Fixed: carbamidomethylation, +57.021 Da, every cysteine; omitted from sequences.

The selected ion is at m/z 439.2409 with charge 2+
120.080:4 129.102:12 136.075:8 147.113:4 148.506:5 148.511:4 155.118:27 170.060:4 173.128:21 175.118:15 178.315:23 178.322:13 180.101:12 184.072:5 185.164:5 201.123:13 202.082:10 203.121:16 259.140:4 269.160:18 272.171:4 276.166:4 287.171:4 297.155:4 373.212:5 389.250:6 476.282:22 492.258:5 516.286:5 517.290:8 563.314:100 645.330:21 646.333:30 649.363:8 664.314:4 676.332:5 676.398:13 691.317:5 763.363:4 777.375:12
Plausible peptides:
* GGSISSITR 35%
* GGSISSLTR 30%
* GGSLSSLTR 30%
I/L variants: identical fragment masses.
Ion assignments, assuming the first:
mz,ion
175.118,y1
184.072,b3-H2O
202.082,b3
259.140,y2-NH3
276.166,y2
297.155,b4-H2O
373.212,y7-H2O^2
389.250,y3
476.282,y4
563.314,y5
676.398,y6

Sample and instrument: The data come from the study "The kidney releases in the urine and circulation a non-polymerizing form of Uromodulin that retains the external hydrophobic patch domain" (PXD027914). Sample conditions: organism: Homo sapiens; method: Orbitrap Fusion Lumos, trypsin digest, EThcD. Proteolysis was carried out with trypsin. How were the ions fragmented? By HCD.